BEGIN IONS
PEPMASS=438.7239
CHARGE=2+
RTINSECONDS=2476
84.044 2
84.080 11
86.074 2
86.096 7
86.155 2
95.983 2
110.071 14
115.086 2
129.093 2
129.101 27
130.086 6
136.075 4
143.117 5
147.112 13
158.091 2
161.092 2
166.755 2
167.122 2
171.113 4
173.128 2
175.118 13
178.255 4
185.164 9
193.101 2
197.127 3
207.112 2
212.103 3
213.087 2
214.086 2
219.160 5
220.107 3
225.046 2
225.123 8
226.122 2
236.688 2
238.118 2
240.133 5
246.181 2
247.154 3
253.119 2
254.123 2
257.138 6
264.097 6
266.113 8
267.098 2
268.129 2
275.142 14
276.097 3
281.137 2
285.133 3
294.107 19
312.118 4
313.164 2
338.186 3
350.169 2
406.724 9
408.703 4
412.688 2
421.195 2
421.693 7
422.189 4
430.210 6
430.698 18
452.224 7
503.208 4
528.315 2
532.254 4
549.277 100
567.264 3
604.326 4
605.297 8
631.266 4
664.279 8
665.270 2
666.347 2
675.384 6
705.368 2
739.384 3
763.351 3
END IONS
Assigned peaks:
129.101 → y1-H2O
110.071 → imm(H)
147.112 → y1
84.080 → imm(K-NH3)
406.724 → precursor-CH4SO^2
130.086 → y1-NH3
430.210 → precursor-NH3^2
675.384 → y6-CH4SO
257.138 → a2
631.266 → b5
503.208 → b4
285.133 → b2
739.384 → y6
567.264 → b5-CH4SO
528.315 → y5-CH4SO
246.181 → y2
84.044 → imm(Q-NH3)
Sequences that fit: {"HFM(+15.99)AQVK": "very likely, 90%"}
Molecular formula: C39H61N11O10S
Mass error: +1.0 ppm
Bonds covered: 5 of 6
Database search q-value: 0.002
Observed mass: 875.433 Da
Residues the ladder does not order: M3-A4

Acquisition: Recorded for this sample: organism: Saccharomyces cerevisiae. The sample was digested using trypsin. Fragmentation | HCD.